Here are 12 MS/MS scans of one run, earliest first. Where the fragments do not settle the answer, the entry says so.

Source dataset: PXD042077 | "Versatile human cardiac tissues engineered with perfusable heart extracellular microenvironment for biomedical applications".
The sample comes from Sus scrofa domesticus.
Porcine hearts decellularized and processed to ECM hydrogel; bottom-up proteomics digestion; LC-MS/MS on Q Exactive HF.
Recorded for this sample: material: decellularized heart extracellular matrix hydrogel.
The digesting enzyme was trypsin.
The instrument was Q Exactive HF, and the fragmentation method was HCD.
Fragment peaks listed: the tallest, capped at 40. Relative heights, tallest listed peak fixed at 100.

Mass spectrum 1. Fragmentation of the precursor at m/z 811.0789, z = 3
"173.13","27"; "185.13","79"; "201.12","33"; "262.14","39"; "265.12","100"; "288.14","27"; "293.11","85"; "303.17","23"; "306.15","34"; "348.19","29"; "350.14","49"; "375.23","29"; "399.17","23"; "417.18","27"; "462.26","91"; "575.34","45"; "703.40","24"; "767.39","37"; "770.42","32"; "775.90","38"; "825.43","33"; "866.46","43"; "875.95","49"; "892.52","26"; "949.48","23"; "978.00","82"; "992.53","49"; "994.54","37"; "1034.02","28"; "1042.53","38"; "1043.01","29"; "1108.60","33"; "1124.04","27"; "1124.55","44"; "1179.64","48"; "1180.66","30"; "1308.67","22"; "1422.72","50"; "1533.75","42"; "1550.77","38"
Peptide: AIYEGFTVQNEANKYQISLS[Formyl]K
Confidence: fairly high, 90%
Calculated mass: 2430.2067 Da
Mass error: +3.4 ppm
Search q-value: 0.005
Observed mass: 2430.215 Da
Annotated peaks:
- int. YE-CO, 265.12
- y4, 462.26
- int. YE, 293.11
- y17 2+, 978.00
- b2, 185.13
- y12, 1422.72
- int. YEG, 350.14
- y15 2+, 875.95
- y10, 1179.64
- y5, 575.34
- y19 2+ iso1, 1124.55
- y7, 866.46
- y13-NH3, 1533.75
- y2, 262.14
- y18 2+, 1042.53
- y13 2+, 775.90
- y13, 1550.77
- y13-NH3 2+, 767.39
- y8, 994.54
- int. GFT, 306.15
- int. TV, 201.12
- y14 2+, 825.43
- y9, 1108.60
- y3, 375.23
- b3, 348.19
- y18-NH3 2+, 1034.02
- y19 2+, 1124.04
- int. TV-CO, 173.13
- int. GFT-H2O, 288.14
- y6, 703.40
- y16 2+, 949.48
- y11, 1308.67

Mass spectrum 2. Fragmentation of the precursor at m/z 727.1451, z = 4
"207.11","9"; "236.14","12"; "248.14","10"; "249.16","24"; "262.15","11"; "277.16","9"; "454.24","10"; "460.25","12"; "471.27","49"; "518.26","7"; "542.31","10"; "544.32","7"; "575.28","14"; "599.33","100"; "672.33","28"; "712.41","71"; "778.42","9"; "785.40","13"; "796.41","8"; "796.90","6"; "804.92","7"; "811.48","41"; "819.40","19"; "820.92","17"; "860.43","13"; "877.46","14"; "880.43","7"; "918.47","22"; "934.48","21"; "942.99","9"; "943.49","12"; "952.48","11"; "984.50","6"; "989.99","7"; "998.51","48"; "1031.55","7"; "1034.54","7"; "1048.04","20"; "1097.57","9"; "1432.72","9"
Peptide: YLNSFSH[Carbamidomethyl]VGTGIVHAINQVVLGAPAGAR
Confidence: very low, 25%
Other candidates: YLNSFSHVGTGIVH[Carbamidomethyl]AINQVVLGAPAGAR [very low, 5%]
Positional isomers that this scan does not fully resolve.
Observed mass: 2904.551 Da
Annotated peaks for the first candidate:
- y7, 599.33
- y8, 712.41
- y5, 471.27
- b18 2+, 998.51
- y9, 811.48
- a2, 249.16
- b17 2+, 934.48
- b19 2+, 1048.04
- b15 2+, 820.92
- b16 2+, 877.46
- b14 2+, 785.40
- y5 2+, 236.14
- y5-NH3, 454.24
- y6, 542.31
- b20 2+, 1097.57
- b13, 1432.72
- b2, 277.16
- b18-NH3 2+, 989.99

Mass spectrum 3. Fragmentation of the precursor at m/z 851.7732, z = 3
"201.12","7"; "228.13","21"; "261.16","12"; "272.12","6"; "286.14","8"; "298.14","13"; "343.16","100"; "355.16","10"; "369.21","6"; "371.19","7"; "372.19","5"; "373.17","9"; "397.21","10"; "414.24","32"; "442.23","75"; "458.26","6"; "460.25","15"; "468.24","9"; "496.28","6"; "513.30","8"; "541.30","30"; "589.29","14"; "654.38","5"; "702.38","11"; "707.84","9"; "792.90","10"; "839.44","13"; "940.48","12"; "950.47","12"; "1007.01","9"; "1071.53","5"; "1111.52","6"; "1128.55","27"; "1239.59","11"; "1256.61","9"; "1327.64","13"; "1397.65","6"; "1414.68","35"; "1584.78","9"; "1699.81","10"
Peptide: [Carbamidomethyl]-IGDVVLSIDGISAQGMTHLEAQNK
Confidence: medium, 75%
Observed mass: 2552.298 Da
Annotated peaks:
- b3, 343.16
- b4, 442.23
- y13, 1414.68
- a4, 414.24
- b5, 541.30
- y10, 1128.55
- b2, 228.13
- y4, 460.25
- y5, 589.29
- y7, 839.44
- y12, 1327.64
- y8, 940.48
- y2, 261.16
- y18 2+, 950.47
- y6, 702.38
- y11-NH3, 1239.59
- y16, 1699.81
- y15 2+, 792.90
- int. SIDG, 373.17
- y19 2+, 1007.01
- y11, 1256.61
- y15, 1584.78
- y13 2+, 707.84
- a5, 513.30
- int. IDG, 286.14
- int. LS, 201.12
- int. GDVV, 371.19
- int. GDV, 272.12
- y10-NH3, 1111.52
- y13-NH3, 1397.65
- y3-NH3, 372.19
- b6, 654.38
- y9, 1071.53

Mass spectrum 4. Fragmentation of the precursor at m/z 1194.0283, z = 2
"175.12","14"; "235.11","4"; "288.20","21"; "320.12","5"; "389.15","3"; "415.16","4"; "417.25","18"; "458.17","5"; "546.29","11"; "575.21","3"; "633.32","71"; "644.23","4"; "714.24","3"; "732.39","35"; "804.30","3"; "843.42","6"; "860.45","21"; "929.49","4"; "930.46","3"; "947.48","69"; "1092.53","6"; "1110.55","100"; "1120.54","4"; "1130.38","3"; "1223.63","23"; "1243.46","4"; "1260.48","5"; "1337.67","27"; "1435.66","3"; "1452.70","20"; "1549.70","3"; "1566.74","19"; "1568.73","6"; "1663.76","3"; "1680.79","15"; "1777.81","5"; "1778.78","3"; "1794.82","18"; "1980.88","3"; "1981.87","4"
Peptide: GDFSN[Deamidated]ANNNDNIYSQVSEELR
Confidence: fairly high, 85%
Other candidates: GDFSNAN[Deamidated]NNDNIYSQVSEELR [very low, 10%]
Positional isomers that this scan does not fully resolve.
Calculated mass: 2386.0309 Da
Mass error: +4.7 ppm
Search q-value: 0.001
Observed mass: 2386.042 Da
Annotated peaks for the first candidate:
- y9, 1110.55
- y5, 633.32
- y8, 947.48
- y6, 732.39
- y11, 1337.67
- y10, 1223.63
- y2, 288.20
- y7, 860.45
- y12, 1452.70
- y13, 1566.74
- y3, 417.25
- y15, 1794.82
- y14, 1680.79
- y1, 175.12
- y4, 546.29
- y9-H2O, 1092.53
- y7-NH3, 843.42
- b12-NH3, 1260.48
- y15-NH3, 1777.81
- b3, 320.12
- int. NNND, 458.17
- y17 iso1, 1981.87
- int. N[Deamidated]ANN, 415.16
- int. FS, 235.11
- b6-H2O, 575.21
- y14-NH3, 1663.76
- b4-H2O, 389.15
- y12-NH3, 1435.66
- y8-NH3, 930.46
- y17, 1980.88

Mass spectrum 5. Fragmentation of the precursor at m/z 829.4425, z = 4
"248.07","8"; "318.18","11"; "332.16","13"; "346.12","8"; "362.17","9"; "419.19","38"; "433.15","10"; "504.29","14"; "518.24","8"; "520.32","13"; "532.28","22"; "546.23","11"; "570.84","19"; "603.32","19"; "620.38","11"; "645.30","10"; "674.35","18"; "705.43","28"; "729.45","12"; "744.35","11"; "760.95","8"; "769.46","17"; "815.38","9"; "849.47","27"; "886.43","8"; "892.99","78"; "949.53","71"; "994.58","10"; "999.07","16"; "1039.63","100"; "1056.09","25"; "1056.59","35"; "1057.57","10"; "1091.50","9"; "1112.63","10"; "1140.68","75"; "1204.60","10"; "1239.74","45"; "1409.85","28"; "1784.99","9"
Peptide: DVFGLAASSDQLNVISC[Carbamidomethyl]QGLVTPGRP[Oxidation]GISLVK
Confidence: medium, 65%
Observed mass: 3313.741 Da
Annotated peaks:
- y10, 1039.63
- y17 2+, 892.99
- y11, 1140.68
- y18 2+, 949.53
- y12, 1239.74
- b4, 419.19
- y20 2+ iso1, 1056.59
- y14, 1409.85
- y14 2+, 705.43
- y16 2+, 849.47
- y20 2+, 1056.09
- b5, 532.28
- y11 2+, 570.84
- b6, 603.32
- b7, 674.35
- y15 2+, 769.46
- y19 2+, 999.07
- y10 2+, 520.32
- y7, 729.45
- int. FGL, 318.18
- y12 2+, 620.38
- b12, 1204.60
- y21 2+, 1112.63
- int. SC[Carbamidomethyl]QG, 433.15
- b3, 362.17
- b11, 1091.50
- y17, 1784.99
- y15-NH3 2+, 760.95
- int. SC[Carbamidomethyl], 248.07
- int. C[Carbamidomethyl]QG, 346.12

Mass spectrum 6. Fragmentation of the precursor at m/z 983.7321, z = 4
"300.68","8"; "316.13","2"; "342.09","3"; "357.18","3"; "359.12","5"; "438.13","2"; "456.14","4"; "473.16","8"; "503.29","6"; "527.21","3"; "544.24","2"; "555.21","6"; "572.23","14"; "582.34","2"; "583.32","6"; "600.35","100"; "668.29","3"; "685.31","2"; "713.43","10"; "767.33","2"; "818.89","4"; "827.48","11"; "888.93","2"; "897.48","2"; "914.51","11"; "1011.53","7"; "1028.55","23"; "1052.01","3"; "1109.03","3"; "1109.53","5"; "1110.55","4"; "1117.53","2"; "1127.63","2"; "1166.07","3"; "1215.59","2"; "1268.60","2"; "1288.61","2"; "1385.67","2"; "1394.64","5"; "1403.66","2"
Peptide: none found
Observed mass: 3930.899 Da

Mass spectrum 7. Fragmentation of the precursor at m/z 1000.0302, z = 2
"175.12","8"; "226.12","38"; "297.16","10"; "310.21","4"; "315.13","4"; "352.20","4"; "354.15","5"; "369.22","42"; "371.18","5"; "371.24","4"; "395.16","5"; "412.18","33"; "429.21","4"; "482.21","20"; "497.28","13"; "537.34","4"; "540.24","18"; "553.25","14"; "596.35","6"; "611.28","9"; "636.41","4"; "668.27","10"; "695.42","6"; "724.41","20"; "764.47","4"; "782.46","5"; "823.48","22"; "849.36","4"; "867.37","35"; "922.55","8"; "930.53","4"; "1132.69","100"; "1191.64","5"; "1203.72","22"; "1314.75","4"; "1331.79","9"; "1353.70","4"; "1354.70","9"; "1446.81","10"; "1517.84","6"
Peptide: C[Pyro-carbamidomethyl]LPQADQAPLVVQVQPPR
Confidence: medium, 70%
Observed mass: 1998.046 Da
Annotated peaks:
- y10, 1132.69
- y3, 369.22
- int. PQ, 226.12
- b8, 867.37
- int. PQAD, 412.18
- y7, 823.48
- y11, 1203.72
- y6, 724.41
- b4, 482.21
- int. PQADQ, 540.24
- b5, 553.25
- y4, 497.28
- b6, 668.27
- y13, 1446.81
- int. PQA, 297.16
- int. PQADQA, 611.28
- y12, 1331.79
- y8, 922.55
- y1, 175.12
- y5, 596.35
- y14, 1517.84
- b3, 354.15
- y3-NH3, 352.20
- b8-H2O, 849.36
- int. PLV, 310.21
- int. QAD, 315.13
- int. PLVVQ, 537.34
- y12-NH3, 1314.75
- int. PLVVQV, 636.41

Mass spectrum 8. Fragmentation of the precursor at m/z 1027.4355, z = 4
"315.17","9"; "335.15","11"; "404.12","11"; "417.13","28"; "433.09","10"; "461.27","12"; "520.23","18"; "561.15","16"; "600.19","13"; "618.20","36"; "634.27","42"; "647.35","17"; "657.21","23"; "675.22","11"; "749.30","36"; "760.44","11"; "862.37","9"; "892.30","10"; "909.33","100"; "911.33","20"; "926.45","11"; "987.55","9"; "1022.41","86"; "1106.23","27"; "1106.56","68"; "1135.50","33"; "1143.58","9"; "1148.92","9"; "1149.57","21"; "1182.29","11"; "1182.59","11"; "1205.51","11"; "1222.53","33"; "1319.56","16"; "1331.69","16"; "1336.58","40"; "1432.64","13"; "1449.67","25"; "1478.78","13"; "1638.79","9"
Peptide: C[Pyro-carbamidomethyl]IC[Carbamidomethyl]NSGYEVDSTGKNC[Carbamidomethyl]VDINEC[Carbamidomethyl]VLNSLLC[Carbamidomethyl]DNGQC[Carbamidomethyl]R
Confidence: low, 40%
Observed mass: 4105.713 Da
Annotated peaks:
- y7, 909.33
- y8, 1022.41
- y5, 634.27
- y11, 1336.58
- y6, 749.30
- b5, 618.20
- y9, 1135.50
- y10, 1222.53
- b3, 417.13
- y12, 1449.67
- b6-H2O, 657.21
- y4, 520.23
- y11-NH3, 1319.56
- b5-H2O, 600.19
- y12-NH3, 1432.64
- y2, 335.15
- b6, 675.22
- y10-NH3, 1205.51
- int. NEC[Carbamidomethyl], 404.12
- y7-NH3, 892.30
- int. LNS, 315.17

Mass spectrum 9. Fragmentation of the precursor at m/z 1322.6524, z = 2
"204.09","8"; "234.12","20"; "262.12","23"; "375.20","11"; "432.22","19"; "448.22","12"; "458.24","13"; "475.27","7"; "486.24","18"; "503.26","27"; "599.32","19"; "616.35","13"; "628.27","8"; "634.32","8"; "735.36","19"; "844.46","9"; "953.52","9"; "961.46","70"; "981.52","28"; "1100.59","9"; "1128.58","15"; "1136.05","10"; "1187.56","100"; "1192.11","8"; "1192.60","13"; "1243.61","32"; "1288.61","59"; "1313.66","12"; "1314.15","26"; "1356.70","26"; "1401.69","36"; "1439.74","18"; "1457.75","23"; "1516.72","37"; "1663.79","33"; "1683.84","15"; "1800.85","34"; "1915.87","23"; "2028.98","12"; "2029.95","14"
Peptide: [Carbamidomethyl]-GFLGALLDHFDITPEPETSVTGDR
Confidence: low, 50%
Observed mass: 2643.290 Da
Annotated peaks:
- y11, 1187.56
- y9, 961.46
- y12, 1288.61
- y14, 1516.72
- y13, 1401.69
- y16, 1800.85
- y15, 1663.79
- b11, 1243.61
- b9, 981.52
- b5, 503.26
- b12, 1356.70
- precursor-NH3 2+, 1314.15
- b2, 262.12
- y17, 1915.87
- b13, 1457.75
- a2, 234.12
- y7, 735.36
- b4, 432.22
- b13-H2O, 1439.74
- b15, 1683.84
- b10, 1128.58
- b6, 616.35
- y18, 2028.98
- y4, 448.22
- b3, 375.20
- b8, 844.46
- a10, 1100.59
- a9, 953.52
- y6, 634.32
- a5, 475.27

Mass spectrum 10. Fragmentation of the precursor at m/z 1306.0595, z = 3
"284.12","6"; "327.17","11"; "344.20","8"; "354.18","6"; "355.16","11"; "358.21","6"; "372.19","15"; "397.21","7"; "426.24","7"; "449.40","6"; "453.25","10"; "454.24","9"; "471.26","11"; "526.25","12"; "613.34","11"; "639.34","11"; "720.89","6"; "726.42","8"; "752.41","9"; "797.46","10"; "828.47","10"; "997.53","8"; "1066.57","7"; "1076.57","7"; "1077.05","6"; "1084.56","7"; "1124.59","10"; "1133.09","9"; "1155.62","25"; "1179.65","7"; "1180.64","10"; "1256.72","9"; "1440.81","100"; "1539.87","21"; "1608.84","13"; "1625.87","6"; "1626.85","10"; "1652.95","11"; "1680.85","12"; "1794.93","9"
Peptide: none found
Observed mass: 3915.157 Da

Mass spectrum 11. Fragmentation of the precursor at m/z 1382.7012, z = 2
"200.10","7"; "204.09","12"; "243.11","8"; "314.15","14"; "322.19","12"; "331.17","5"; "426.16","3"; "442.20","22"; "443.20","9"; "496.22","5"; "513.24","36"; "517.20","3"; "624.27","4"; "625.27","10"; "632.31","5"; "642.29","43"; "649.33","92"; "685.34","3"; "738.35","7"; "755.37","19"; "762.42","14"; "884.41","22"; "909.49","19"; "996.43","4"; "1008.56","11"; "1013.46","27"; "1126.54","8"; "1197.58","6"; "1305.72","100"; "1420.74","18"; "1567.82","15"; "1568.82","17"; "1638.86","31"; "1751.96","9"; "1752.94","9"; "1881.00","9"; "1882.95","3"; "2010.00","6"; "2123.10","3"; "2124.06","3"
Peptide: [Carbamidomethyl]-AANQAELEEIAFDPSLVFIPTEFR
Confidence: medium, 75%
Observed mass: 2763.388 Da
Annotated peaks:
- y11, 1305.72
- y5, 649.33
- b6, 642.29
- b5, 513.24
- y14, 1638.86
- b9, 1013.46
- b8, 884.41
- b4, 442.20
- y7, 909.49
- b7, 755.37
- y12, 1420.74
- y13 iso1, 1568.82
- y13, 1567.82
- y6, 762.42
- b3, 314.15
- y2, 322.19
- y8, 1008.56
- b6-NH3, 625.27
- y16, 1881.00
- b10, 1126.54
- int. NQ, 243.11
- b2, 200.10
- b7-NH3, 738.35
- b11, 1197.58
- b5-NH3, 496.22
- b9-NH3, 996.43
- b6-H2O, 624.27
- y18, 2123.10

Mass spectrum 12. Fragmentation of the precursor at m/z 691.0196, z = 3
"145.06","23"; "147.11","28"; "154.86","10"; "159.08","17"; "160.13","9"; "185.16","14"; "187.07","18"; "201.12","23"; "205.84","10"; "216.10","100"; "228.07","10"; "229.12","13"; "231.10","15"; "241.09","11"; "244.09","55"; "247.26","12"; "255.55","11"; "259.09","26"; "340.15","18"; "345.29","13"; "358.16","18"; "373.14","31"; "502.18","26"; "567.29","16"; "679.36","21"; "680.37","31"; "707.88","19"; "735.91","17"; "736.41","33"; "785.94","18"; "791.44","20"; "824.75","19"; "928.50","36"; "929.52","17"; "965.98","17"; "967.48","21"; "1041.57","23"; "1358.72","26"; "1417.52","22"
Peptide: [Carbamidomethyl]-DAEEVISQTIHTIADMIK
Confidence: medium, 70%
Observed mass: 2070.037 Da
Annotated peaks:
- a2, 216.10
- b2, 244.09
- y8, 928.50
- b3, 373.14
- y1, 147.11
- b4, 502.18
- int. EE, 259.09
- a1, 145.06
- int. IS, 201.12
- y9, 1041.57
- y12 2+, 679.36
- y7, 791.44
- int. AD, 187.07
- int. EEV-H2O, 340.15
- int. EEV, 358.16
- int. AD-CO, 159.08
- y13 2+, 735.91
- int. EE-CO, 231.10
- int. EV, 229.12